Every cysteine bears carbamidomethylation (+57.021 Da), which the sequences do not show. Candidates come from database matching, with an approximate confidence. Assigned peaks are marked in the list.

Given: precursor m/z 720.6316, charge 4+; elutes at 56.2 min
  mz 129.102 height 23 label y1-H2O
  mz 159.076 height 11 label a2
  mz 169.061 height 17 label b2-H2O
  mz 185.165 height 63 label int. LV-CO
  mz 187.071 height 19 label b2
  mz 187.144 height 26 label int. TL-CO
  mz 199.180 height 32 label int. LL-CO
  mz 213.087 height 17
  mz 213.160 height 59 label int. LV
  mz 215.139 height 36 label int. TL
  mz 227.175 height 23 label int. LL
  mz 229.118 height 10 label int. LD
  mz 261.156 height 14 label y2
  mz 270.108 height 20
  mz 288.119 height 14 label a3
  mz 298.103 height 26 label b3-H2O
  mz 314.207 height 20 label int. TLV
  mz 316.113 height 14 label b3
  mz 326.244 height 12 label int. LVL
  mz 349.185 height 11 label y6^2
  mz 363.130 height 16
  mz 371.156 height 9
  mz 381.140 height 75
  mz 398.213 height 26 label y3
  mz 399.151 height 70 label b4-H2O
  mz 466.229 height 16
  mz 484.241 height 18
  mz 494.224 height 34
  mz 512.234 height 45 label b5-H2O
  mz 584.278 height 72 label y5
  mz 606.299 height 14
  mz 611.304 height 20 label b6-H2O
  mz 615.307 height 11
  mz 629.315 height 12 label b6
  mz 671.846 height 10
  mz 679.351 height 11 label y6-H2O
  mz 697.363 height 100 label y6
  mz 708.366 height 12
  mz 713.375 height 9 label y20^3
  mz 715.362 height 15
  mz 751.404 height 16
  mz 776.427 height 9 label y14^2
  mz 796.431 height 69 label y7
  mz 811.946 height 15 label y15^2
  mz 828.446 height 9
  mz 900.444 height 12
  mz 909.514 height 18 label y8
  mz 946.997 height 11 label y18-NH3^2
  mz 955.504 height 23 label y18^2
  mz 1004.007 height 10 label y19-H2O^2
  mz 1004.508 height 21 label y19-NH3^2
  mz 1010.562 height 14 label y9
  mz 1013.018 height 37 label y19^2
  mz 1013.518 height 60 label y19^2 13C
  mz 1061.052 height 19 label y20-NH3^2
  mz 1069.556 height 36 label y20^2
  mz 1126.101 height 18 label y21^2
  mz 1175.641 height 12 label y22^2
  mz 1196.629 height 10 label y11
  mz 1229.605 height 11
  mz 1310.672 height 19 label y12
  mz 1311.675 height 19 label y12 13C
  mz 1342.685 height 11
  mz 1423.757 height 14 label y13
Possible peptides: {"EGETLVLLDGTEAKLNADTLVIADHNK": 0.99}
Formula: C124H207N33O45 | Error: +1.7 ppm | Explained intensity: 79% | Bond coverage: 19 of 26 | Protein match: Phenylalanine--tRNA ligase beta subunit (pheT, Q8XE32) | Precursor neutral mass: 2878.497 Da

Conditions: Taxon: Escherichia coli. The study develops a neural network (xiRT) to predict chromatographic retention times of crosslinked peptides and uses them to rescore crosslink identifications. Data come from a DSS-crosslinked E. coli lysate separated by SEC, SCX, hSAX and reversed-phase chromatography, and from a crosslinked Fanconi anaemia monoubiquitin ligase complex separated by SCX and reversed phase. Sample conditions: material: Fanconi anaemia monoubiquitin ligase complex; extract: SCX fractionation; fraction: SCX 25 to 28. The proteins were cleaved with trypsin. Acquisition instrument: Q Exactive.